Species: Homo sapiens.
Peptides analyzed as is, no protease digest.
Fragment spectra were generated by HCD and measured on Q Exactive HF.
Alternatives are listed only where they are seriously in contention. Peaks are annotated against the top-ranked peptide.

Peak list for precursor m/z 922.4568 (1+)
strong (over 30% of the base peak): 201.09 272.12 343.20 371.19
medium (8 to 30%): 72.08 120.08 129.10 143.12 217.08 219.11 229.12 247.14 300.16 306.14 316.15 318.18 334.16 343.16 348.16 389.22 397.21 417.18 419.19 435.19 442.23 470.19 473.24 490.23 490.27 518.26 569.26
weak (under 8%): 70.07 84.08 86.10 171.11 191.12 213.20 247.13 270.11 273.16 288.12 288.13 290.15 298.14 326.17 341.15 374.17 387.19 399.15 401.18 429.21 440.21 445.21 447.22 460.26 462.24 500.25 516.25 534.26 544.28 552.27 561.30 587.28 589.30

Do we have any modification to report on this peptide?
No modification to report.

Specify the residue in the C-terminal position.
It is valine (V).

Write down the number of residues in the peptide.
The peptide has 9 residues.

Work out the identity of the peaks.
b3 at 272.12; b2 at 201.09; b4 at 371.19; a4 at 343.20; internal-AVF at 318.18; imm(F) at 120.08; b5 at 518.26; y3 at 334.16; internal-FASE at 435.19; internal-AVFA at 389.22; a5 at 490.27; internal-EAV at 300.16; imm(V) at 72.08; y2-H2O at 229.12; internal-FAS at 306.14; y3-H2O at 316.15; internal-ASE-H2O at 270.11; y5-H2O at 534.26; b6 at 589.30; y5 at 552.27; b5-H2O at 500.25; internal-ASE at 288.12; y4-H2O at 387.19; y2 at 247.13; internal-EAVF at 447.22; internal-FAS-H2O at 288.13; a6 at 561.30

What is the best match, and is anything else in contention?
AEAVFASEV, probability 0.99